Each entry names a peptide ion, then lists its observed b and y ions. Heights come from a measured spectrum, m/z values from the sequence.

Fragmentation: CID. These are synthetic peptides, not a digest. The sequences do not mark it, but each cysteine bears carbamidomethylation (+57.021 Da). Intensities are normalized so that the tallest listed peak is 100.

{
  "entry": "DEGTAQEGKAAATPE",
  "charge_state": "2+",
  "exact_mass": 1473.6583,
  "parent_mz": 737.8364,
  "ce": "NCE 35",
  "mz": [245.077, 245.113, 302.098, 344.187, 346.161, 403.146, 417.198, 437.219, 474.183, 488.235, 501.249, 559.272, 565.260, 587.291, 602.242, 615.784, 615.802, 664.310, 680.323, 687.367, 731.284, 744.389, 788.306, 873.431, 916.401, 987.438, 1001.490, 1058.475, 1072.527, 1129.512, 1173.575, 1230.560, 1230.596, 1327.612],
  "ab": [41, 41, 1, 1, 14, 1, 3, 1, 1, 1, 1, 2, 2, 1, 2, 16, 16, 12, 2, 3, 1, 2, 1, 2, 4, 4, 2, 14, 4, 31, 1, 100, 100, 1],
  "label": ["b2", "y2", "b3", "y7 2+", "y3", "b4", "y4", "y9 2+", "b5", "y5", "y10 2+", "y6", "b12 2+", "y12 2+", "b6", "b13 2+", "y13 2+", "b14 2+", "y14 2+", "y7", "b7", "y8", "b8", "y9", "b9", "b10", "y10", "b11", "y11", "b12", "y12", "b13", "y13", "b14"]
}

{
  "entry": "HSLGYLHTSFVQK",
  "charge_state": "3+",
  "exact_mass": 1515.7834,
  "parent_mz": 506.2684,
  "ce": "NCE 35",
  "mz": [147.113, 198.106, 225.098, 261.158, 275.171, 279.637, 336.179, 338.182, 355.198, 374.240, 395.204, 404.709, 423.727, 455.233, 480.269, 498.749, 521.308, 558.267, 561.801, 572.283, 590.311, 608.340, 621.817, 646.854, 671.351, 685.846, 690.370, 709.388, 808.410, 846.447, 909.458, 959.531, 996.490, 1122.594, 1143.558, 1179.616, 1242.627],
  "ab": [3, 1, 18, 1, 5, 1, 1, 3, 1, 5, 2, 53, 32, 27, 3, 3, 6, 24, 2, 23, 13, 73, 32, 33, 60, 72, 100, 87, 3, 18, 1, 2, 1, 1, 1, 1, 2],
  "label": ["y1", "b4 2+", "b2", "y4 2+", "y2", "b5 2+", "b6 2+", "b3", "y6 2+", "y3", "b4", "b7 2+", "y7 2+", "b8 2+", "y8 2+", "b9 2+", "y4", "b5", "y9 2+", "b10 2+", "y10 2+", "y5", "b11 2+", "y11 2+", "b6", "b12 2+", "y12 2+", "y6", "b7", "y7", "b8", "y8", "b9", "y9", "b10", "y10", "b11"]
}

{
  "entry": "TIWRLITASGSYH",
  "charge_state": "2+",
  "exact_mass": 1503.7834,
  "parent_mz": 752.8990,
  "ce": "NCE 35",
  "mz": [319.140, 406.172, 463.194, 550.226, 550.317, 552.793, 621.263, 670.404, 702.375, 722.310, 783.488, 884.535, 955.572, 1042.604, 1099.626, 1186.658, 1349.721],
  "ab": [12, 23, 19, 26, 26, 15, 44, 7, 13, 100, 59, 13, 21, 55, 16, 18, 95],
  "label": ["y2", "y3", "y4", "y5", "b10 2+", "y10 2+", "y6", "b5", "y12 2+", "y7", "b6", "b7", "b8", "b9", "b10", "b11", "b12"]
}

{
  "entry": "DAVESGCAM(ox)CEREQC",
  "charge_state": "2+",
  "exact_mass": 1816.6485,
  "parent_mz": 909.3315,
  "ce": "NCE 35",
  "mz": [286.140, 307.107, 415.182, 436.150, 502.214, 550.202, 559.236, 592.251, 630.217, 658.728, 691.760, 702.244, 719.266, 721.293, 756.282, 766.765, 790.304, 816.299, 820.311, 851.818, 881.324, 937.339, 1028.359, 1097.370, 1099.396, 1226.412, 1259.427, 1316.449, 1382.513, 1403.481, 1511.556, 1532.523, 1631.592, 1639.615],
  "ab": [5, 4, 7, 4, 6, 1, 3, 45, 2, 5, 7, 31, 9, 16, 16, 36, 13, 30, 100, 12, 41, 14, 32, 11, 32, 29, 15, 34, 27, 34, 26, 9, 1, 10],
  "label": ["b3", "y2", "b4", "y3", "b5", "y8 2+", "b6", "y4", "y9 2+", "y10 2+", "b12 2+", "y11 2+", "b7", "y5", "b13 2+", "y12 2+", "b8", "y13 2+", "b14 2+", "y14 2+", "y6", "b9", "y7", "b10", "y8", "b11", "y9", "y10", "b12", "y11", "b13", "y12", "y13", "b14"]
}

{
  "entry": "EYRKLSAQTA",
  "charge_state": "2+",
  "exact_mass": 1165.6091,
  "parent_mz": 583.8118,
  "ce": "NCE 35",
  "mz": [191.103, 293.113, 319.161, 389.216, 390.198, 424.735, 437.759, 449.214, 477.230, 488.764, 519.291, 539.288, 577.309, 590.314, 690.393, 718.409, 777.425, 848.462, 874.510, 976.521, 1037.574],
  "ab": [3, 1, 2, 1, 1, 2, 3, 8, 4, 10, 100, 20, 5, 1, 17, 6, 7, 17, 2, 14, 1],
  "label": ["y2", "b2", "y3", "b6 2+", "y4", "b7 2+", "y8 2+", "b3", "y5", "b8 2+", "y9 2+", "b9 2+", "b4", "y6", "b5", "y7", "b6", "b7", "y8", "b8", "y9"]
}

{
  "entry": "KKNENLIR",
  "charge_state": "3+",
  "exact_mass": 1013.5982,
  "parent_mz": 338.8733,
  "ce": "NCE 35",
  "mz": [129.102, 175.119, 186.124, 201.147, 250.645, 257.197, 258.169, 288.203, 307.666, 364.208, 371.240, 379.711, 401.287, 420.751, 443.759, 500.283, 515.330, 614.326, 644.373, 727.410, 758.416],
  "ab": [25, 26, 1, 17, 2, 3, 6, 100, 6, 12, 4, 7, 7, 6, 69, 2, 1, 30, 2, 1, 1],
  "label": ["b2 2+", "y1", "b3 2+", "y3 2+", "b4 2+", "b2", "y4 2+", "y2", "b5 2+", "b6 2+", "b3", "y6 2+", "y3", "b7 2+", "y7 2+", "b4", "y4", "b5", "y5", "b6", "y6"]
}

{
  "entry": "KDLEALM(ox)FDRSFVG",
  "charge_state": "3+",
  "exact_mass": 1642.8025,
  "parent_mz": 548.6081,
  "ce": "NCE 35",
  "mz": [175.108, 179.110, 243.632, 244.129, 279.150, 283.158, 322.176, 335.692, 340.672, 357.213, 409.208, 409.210, 414.206, 482.744, 486.256, 487.724, 540.258, 557.293, 565.309, 579.784, 618.308, 644.306, 661.824, 670.377, 680.336, 700.848, 735.358, 758.361, 784.893, 817.412, 827.405, 964.481, 974.440, 1079.508, 1158.561],
  "ab": [3, 1, 1, 1, 1, 1, 3, 1, 3, 1, 14, 14, 3, 2, 2, 4, 1, 2, 1, 1, 3, 1, 3, 6, 2, 1, 100, 2, 19, 2, 8, 1, 1, 1, 1],
  "label": ["y2", "b3 2+", "b4 2+", "b2", "b5 2+", "y5 2+", "y3", "b6 2+", "y6 2+", "b3", "y4", "b7 2+", "y7 2+", "b8 2+", "b4", "y8 2+", "b9 2+", "b5", "y5", "y10 2+", "b10 2+", "y11 2+", "b11 2+", "b6", "y6", "y12 2+", "b12 2+", "y13 2+", "b13 2+", "b7", "y7", "b8", "y8", "b9", "y10"]
}

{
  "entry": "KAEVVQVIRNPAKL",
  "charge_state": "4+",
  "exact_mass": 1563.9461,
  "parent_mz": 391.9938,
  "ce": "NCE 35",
  "mz": [132.102, 165.095, 166.121, 214.629, 214.647, 233.482, 260.197, 264.163, 271.176, 271.668, 304.199, 328.192, 329.182, 331.234, 341.882, 349.719, 377.727, 406.261, 412.247, 412.931, 428.250, 428.287, 434.269, 435.926, 455.795, 455.945, 512.319, 527.319, 542.330, 569.341, 569.359, 618.893, 653.385, 655.377, 683.414, 698.431, 718.933, 754.446, 811.515, 867.530, 910.583],
  "ab": [1, 1, 1, 1, 1, 1, 1, 9, 1, 1, 5, 20, 2, 1, 1, 2, 5, 35, 1, 1, 38, 38, 1, 1, 100, 100, 12, 20, 1, 3, 3, 1, 1, 7, 1, 1, 1, 1, 1, 1, 1],
  "label": ["y1", "b3 2+", "y3 2+", "b4 2+", "y4 2+", "y6 3+", "y2", "b5 2+", "y7 3+", "y5 2+", "y8 3+", "b6 2+", "b3", "y3", "b9 3+", "y6 2+", "b7 2+", "y7 2+", "b11 3+", "y11 3+", "b4", "y4", "b8 2+", "b12 3+", "y8 2+", "y12 3+", "b9 2+", "b5", "y5", "b10 2+", "y10 2+", "y11 2+", "b12 2+", "b6", "y12 2+", "y6", "y13 2+", "b7", "y7", "b8", "y8"]
}

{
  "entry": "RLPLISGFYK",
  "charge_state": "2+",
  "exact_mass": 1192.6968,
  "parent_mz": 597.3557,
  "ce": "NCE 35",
  "mz": [270.192, 297.210, 310.176, 367.245, 369.237, 414.237, 442.771, 457.245, 462.763, 480.329, 514.266, 519.305, 524.303, 593.413, 601.298, 680.445, 714.382, 737.467, 827.466, 884.535, 924.519, 1037.603, 1047.599],
  "ab": [7, 1, 36, 1, 1, 1, 5, 9, 4, 22, 12, 1, 4, 1, 4, 14, 8, 36, 2, 100, 20, 10, 63],
  "label": ["b2", "b5 2+", "y2", "b3", "b7 2+", "y7 2+", "b8 2+", "y3", "y8 2+", "b4", "y4", "y9 2+", "b9 2+", "b5", "y5", "b6", "y6", "b7", "y7", "b8", "y8", "y9", "b9"]
}

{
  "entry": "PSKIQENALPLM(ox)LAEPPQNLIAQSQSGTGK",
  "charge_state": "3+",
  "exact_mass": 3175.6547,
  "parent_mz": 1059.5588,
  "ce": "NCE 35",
  "mz": [305.182, 313.187, 342.190, 362.203, 399.211, 426.271, 432.215, 449.235, 545.299, 554.330, 577.294, 664.326, 666.349, 669.858, 683.372, 714.876, 726.400, 763.402, 792.385, 797.415, 826.440, 827.923, 863.422, 863.442, 868.452, 874.966, 919.984, 923.493, 976.506, 981.536, 987.522, 1078.589, 1089.590, 1098.570, 1101.085, 1155.112, 1157.627, 1191.673, 1193.146, 1203.633, 1300.691, 1331.691, 1338.709, 1376.203, 1428.744, 1432.745, 1451.793, 1487.271, 1496.792, 1522.830, 1525.797, 1540.308, 1651.872, 1654.839, 1725.877, 1748.925, 1838.961, 1985.996],
  "ab": [1, 1, 1, 1, 1, 1, 1, 2, 1, 1, 1, 6, 1, 2, 3, 1, 1, 100, 5, 3, 14, 5, 19, 19, 5, 1, 2, 1, 8, 30, 2, 1, 4, 27, 4, 4, 7, 2, 3, 3, 1, 1, 2, 1, 5, 1, 1, 1, 1, 4, 49, 1, 34, 8, 2, 1, 1, 1],
  "label": ["y3", "b3", "b6 2+", "y4", "b7 2+", "b4", "y9 2+", "y5", "y11 2+", "b5", "y6", "y7", "y13 2+", "b12 2+", "b6", "y14 2+", "b13 2+", "y15 2+", "y8", "b7", "b15 2+", "y16 2+", "y9", "y17 2+", "b8", "b16 2+", "y18 2+", "b17 2+", "y10", "b9", "b18 2+", "b10", "y11", "y21 2+", "b20 2+", "y22 2+", "b21 2+", "b11", "b22 2+", "y12", "b24 2+", "y13", "b12", "y26 2+", "y14", "y27 2+", "b13", "b28 2+", "y28 2+", "b14", "y15", "y29 2+", "b15", "y16", "y17", "b16", "y18", "y19"]
}

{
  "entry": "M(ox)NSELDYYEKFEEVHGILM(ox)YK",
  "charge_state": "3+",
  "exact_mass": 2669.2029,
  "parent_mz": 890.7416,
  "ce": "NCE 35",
  "mz": [262.086, 310.176, 342.193, 349.118, 439.234, 457.212, 478.160, 488.768, 553.289, 570.296, 591.244, 645.271, 683.380, 691.345, 706.271, 740.401, 755.392, 783.327, 819.913, 877.460, 897.382, 901.445, 965.912, 976.528, 982.977, 994.423, 1032.398, 1040.490, 1050.965, 1097.032, 1105.571, 1107.507, 1161.554, 1181.024, 1205.070, 1234.614, 1262.091, 1262.556, 1289.535, 1381.682, 1436.604, 1509.777, 1565.646, 1638.820, 1694.689, 1793.757, 1801.883],
  "ab": [8, 4, 1, 8, 20, 10, 8, 7, 9, 16, 7, 3, 7, 17, 15, 64, 30, 7, 10, 41, 2, 19, 36, 15, 87, 12, 13, 84, 8, 93, 11, 18, 80, 8, 100, 7, 22, 22, 3, 6, 1, 2, 2, 2, 3, 5, 1],
  "label": ["b2", "y2", "y5 2+", "b3", "y7 2+", "y3", "b4", "y8 2+", "y9 2+", "y4", "b5", "b10 2+", "y5", "y11 2+", "b6", "y6", "y12 2+", "b12 2+", "y13 2+", "y7", "b14 2+", "y14 2+", "b15 2+", "y8", "y15 2+", "b16 2+", "b8", "y16 2+", "b17 2+", "y17 2+", "y9", "b18 2+", "y18 2+", "b19 2+", "y19 2+", "y10", "y20 2+", "b20 2+", "b10", "y11", "b11", "y12", "b12", "y13", "b13", "b14", "y14"]
}

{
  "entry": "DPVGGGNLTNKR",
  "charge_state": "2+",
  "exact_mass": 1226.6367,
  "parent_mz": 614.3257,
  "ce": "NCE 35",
  "mz": [175.119, 213.087, 303.214, 312.155, 369.177, 373.219, 401.730, 417.257, 426.198, 430.241, 458.752, 483.220, 508.286, 518.305, 527.270, 556.812, 597.263, 631.389, 710.347, 745.432, 802.453, 811.394, 859.474, 916.496, 925.437, 1015.564, 1053.532, 1112.617],
  "ab": [1, 1, 1, 2, 1, 1, 1, 1, 1, 1, 13, 1, 9, 3, 1, 100, 2, 2, 1, 2, 3, 1, 5, 21, 1, 2, 1, 1],
  "label": ["y1", "b2", "y2", "b3", "b4", "y6 2+", "y7 2+", "y3", "b5", "y8 2+", "y9 2+", "b6", "y10 2+", "y4", "b11 2+", "y11 2+", "b7", "y5", "b8", "y6", "y7", "b9", "y8", "y9", "b10", "y10", "b11", "y11"]
}

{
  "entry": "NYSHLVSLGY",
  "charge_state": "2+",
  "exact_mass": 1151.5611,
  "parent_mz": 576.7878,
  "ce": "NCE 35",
  "mz": [182.081, 239.103, 278.114, 308.148, 352.187, 365.146, 401.198, 438.235, 439.219, 457.740, 486.251, 502.204, 519.766, 538.287, 615.289, 651.371, 714.357, 788.430, 801.389, 875.462, 914.473, 971.495, 1038.526],
  "ab": [32, 53, 7, 1, 11, 1, 1, 2, 63, 4, 35, 3, 5, 7, 6, 3, 100, 3, 19, 25, 52, 59, 1],
  "label": ["y1", "y2", "b2", "b5 2+", "y3", "b3", "b7 2+", "y8 2+", "y4", "b8 2+", "b9 2+", "b4", "y9 2+", "y5", "b5", "y6", "b6", "y7", "b7", "y8", "b8", "b9", "y9"]
}

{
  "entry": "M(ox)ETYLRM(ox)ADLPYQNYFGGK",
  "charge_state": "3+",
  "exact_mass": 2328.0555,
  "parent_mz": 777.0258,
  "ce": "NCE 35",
  "mz": [261.156, 277.085, 286.147, 343.169, 378.133, 407.198, 408.224, 479.212, 488.730, 514.731, 537.256, 541.196, 571.287, 572.244, 593.798, 628.786, 651.312, 654.280, 677.312, 685.330, 760.348, 810.381, 813.389, 822.873, 838.398, 879.895, 894.941, 957.417, 961.427, 976.452, 976.472, 1026.996, 1028.454, 1034.961, 1063.472, 1073.505, 1091.982, 1143.481, 1186.589, 1256.565, 1301.616, 1353.618, 1372.653, 1516.681, 1519.689],
  "ab": [6, 5, 1, 2, 4, 3, 6, 3, 2, 3, 85, 2, 5, 64, 29, 65, 4, 12, 15, 23, 27, 1, 19, 4, 8, 6, 11, 6, 7, 35, 35, 14, 8, 5, 8, 100, 6, 18, 10, 43, 3, 1, 1, 1, 1],
  "label": ["y3", "b2", "y5 2+", "y6 2+", "b3", "y7 2+", "y4", "b7 2+", "y8 2+", "b8 2+", "y9 2+", "b4", "y5", "b9 2+", "y10 2+", "b10 2+", "y11 2+", "b5", "b11 2+", "y6", "y13 2+", "b6", "y7", "b13 2+", "y14 2+", "b14 2+", "y15 2+", "b7", "b15 2+", "y8", "y16 2+", "y17 2+", "b8", "b16 2+", "b17 2+", "y9", "b18 2+", "b9", "y10", "b10", "y11", "b11", "y12", "b12", "y13"]
}